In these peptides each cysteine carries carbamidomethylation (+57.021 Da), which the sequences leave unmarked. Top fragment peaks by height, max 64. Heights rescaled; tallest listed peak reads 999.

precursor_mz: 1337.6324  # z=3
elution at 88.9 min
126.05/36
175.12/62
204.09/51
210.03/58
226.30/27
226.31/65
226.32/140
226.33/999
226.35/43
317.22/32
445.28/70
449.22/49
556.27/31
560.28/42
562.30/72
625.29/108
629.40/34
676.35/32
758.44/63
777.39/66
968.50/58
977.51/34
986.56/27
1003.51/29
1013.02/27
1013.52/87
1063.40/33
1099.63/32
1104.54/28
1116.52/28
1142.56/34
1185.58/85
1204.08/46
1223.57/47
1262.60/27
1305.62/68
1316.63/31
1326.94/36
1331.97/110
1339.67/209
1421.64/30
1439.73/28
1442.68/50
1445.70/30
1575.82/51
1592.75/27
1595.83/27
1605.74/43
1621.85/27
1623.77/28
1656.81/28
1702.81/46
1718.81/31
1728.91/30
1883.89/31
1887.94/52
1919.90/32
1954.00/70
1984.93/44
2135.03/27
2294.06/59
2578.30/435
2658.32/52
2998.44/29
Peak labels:
175.12: y(1) +R
676.35: y(5)
777.39: y(6) +T
1013.52: y(8) +HV
1142.56: y(9) +E
1305.62: y(10) +Y
1605.74: y(13) +GQD
1718.81: y(14) +L
1984.93: y(16) +HE
1223.57: b(22)-NH3++
1331.97: prec-NH3+++
Call: EVDDLEQWIAEREVVAGSHELGQDYEHVTMLQER (prob. 90%)
Modified residues: none
Molecular formula: C172H264N48O61S
Calculated mass: 4009.8752 Da
Cleavages seen: 9 of 33
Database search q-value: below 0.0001
Protein match: Spectrin beta chain (Sptbn1, A6JQC5)
Taxon: Rattus norvegicus
Neutral mass: 4009.875 Da

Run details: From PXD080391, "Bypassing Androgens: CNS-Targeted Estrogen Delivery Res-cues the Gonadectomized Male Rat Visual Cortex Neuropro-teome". Origin (species): Rattus norvegicus. Conditions of this sample: strain: Brown Norway; material: visual cortex; treatment: orchiectomy. The proteins had been digested by trypsin. Run on Orbitrap Exploris 480.